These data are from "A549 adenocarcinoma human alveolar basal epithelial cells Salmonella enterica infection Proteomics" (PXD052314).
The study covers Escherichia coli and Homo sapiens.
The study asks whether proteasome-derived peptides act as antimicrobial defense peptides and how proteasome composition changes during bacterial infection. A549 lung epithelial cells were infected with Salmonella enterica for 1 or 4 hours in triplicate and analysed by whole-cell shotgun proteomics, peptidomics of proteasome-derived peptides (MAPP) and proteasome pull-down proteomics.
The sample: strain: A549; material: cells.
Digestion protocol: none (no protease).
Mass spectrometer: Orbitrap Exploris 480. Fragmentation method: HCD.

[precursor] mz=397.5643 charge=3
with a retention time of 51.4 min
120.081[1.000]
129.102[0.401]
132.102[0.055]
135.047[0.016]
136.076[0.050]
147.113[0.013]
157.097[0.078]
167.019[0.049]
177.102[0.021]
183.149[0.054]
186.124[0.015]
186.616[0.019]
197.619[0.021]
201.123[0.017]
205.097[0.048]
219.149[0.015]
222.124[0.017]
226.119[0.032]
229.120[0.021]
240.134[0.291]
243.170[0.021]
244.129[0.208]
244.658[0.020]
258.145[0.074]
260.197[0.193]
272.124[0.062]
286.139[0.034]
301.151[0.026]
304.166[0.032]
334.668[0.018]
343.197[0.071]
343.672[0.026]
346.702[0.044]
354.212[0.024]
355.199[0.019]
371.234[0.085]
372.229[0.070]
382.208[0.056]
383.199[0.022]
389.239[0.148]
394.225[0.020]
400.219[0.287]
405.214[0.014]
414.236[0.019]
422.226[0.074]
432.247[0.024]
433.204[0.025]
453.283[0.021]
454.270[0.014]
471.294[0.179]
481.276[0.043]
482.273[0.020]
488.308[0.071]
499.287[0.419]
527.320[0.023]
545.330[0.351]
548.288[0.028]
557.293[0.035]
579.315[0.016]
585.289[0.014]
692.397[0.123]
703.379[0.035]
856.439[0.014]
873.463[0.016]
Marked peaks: y1 +L = 132.102; y2 +K = 260.197; y3 +E = 389.239; y4 +V = 488.308; y4(2+) = 244.658; y5 +G = 545.330; y6 +F = 692.397; y6(2+) = 346.702; b2 +KD = 244.129; b3 +G = 301.151; b4 +V = 400.219; b5 +V = 499.287; b7 +FG = 703.379; y2-17 = 243.170; y5-18 = 527.320; b2-18 = 226.119; b4-18 = 382.208; b5-18 = 481.276; a5 = 471.294; int(GV-28) = 129.102; int(GV) = 157.097; int(FG-28) = 177.102; int(VE-28) = 201.123; int(FG) = 205.097; int(VE) = 229.120; int(EK-18) = 240.134; int(EK) = 258.145; int(DGV) = 272.124; int(GVE) = 286.139; int(VFG) = 304.166; int(GVEK) = 414.236; immonium F = 120.081
Peptide: KDGVVFGVEKL
How sure: 99%
Next best: nothing close
Modified residues: none; Elemental formula: C55H91N13O16; Bonds covered: 9 of 10; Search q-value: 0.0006; Species: Homo sapiens